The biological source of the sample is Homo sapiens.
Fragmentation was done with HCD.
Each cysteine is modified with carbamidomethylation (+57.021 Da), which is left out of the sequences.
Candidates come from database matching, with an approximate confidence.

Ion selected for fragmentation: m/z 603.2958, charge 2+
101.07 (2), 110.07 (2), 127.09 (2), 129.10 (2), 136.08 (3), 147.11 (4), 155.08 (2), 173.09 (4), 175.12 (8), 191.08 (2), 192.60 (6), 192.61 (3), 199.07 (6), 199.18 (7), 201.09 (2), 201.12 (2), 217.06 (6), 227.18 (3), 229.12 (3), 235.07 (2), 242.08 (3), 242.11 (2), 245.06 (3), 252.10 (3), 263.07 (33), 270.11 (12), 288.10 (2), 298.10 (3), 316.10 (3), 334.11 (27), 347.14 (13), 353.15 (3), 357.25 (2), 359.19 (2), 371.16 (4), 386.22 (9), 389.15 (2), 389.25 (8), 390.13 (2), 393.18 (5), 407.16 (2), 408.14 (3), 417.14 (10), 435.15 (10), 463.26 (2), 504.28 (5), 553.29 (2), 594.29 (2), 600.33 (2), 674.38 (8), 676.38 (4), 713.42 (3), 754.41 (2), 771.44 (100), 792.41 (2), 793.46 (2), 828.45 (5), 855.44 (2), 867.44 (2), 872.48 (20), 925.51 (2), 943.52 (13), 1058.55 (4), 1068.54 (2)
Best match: M(ox)DATPGIDLTR (99%)
Molecular formula: C49H84N14O19S
Precursor mass error: +1.0 ppm
Matched intensity: 74%
Cleavages seen: 8 of 10
From protein: Keratin, type I cytoskeletal 13 (KRT13, P13646)
Location: 262-272
Protein's organism: Homo sapiens
Observed mass: 1204.577 Da
Order not fixed by the main ion series: G6-I7, L9-T10
Fragment ions: 127.09 is PG-CO internal | 155.08 is PG internal | 173.09 is AT internal | 175.12 is y1 | 199.07 is b2-CH4SO | 201.12 is ID-CO internal | 229.12 is ID internal | 235.07 is a2 | 245.06 is b2-H2O | 263.07 is b2 | 270.11 is b3-CH4SO | 316.10 is b3-H2O | 334.11 is b3 | 371.16 is b4-CH4SO | 386.22 is y7²⁺ | 389.25 is y3 | 407.16 is a4 | 417.14 is b4-H2O | 435.15 is b4 | 463.26 is y9-H2O²⁺ | 504.28 is y4 | 594.29 is prec-H2O²⁺ | 600.33 is y5-NH3 | 674.38 is y6 | 754.41 is y7-NH3 | 771.44 is y7 | 872.48 is y8 | 925.51 is y9-H2O | 943.52 is y9 | 1058.55 is y10